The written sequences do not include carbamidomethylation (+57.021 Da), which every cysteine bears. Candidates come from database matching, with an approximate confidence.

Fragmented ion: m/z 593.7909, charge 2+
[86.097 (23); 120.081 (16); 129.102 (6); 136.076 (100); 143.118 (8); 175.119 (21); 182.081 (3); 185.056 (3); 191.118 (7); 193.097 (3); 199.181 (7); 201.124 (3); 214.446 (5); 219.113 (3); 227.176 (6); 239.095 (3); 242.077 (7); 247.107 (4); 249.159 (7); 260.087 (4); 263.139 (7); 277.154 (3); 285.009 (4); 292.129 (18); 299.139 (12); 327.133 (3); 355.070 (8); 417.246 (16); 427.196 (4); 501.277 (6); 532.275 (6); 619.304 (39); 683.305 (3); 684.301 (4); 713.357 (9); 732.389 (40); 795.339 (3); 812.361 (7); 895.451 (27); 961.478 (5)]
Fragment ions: 175.12 = y1; 417.25 = y3; 532.28 = y4; 619.30 = y5; 732.39 = y6; 895.45 = y7; 292.13 = b3; 201.12 = int(LS); 249.16 = int(YL-CO); 277.15 = int(YL); 299.14 = int(YY-CO); 327.13 = int(YY); 86.10 = imm L/I; 136.08 = imm Y
Proposed peptides: {"AGYYLSDLER": "99%"}
PTMs: none
Mass error: +0.5 ppm
Share of listed intensity explained: 69%
Bonds covered: 6 of 9
Precursor neutral mass: 1185.567 Da
Peptide ends: one end was not made by the enzyme

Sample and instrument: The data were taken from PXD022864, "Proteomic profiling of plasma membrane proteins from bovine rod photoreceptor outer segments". The study's record names Bos taurus and Mus musculus. Recorded for this sample: material: retina serial section; section number: 2. Proteins were digested with trypsin. Instrument: Q Exactive HF, HCD.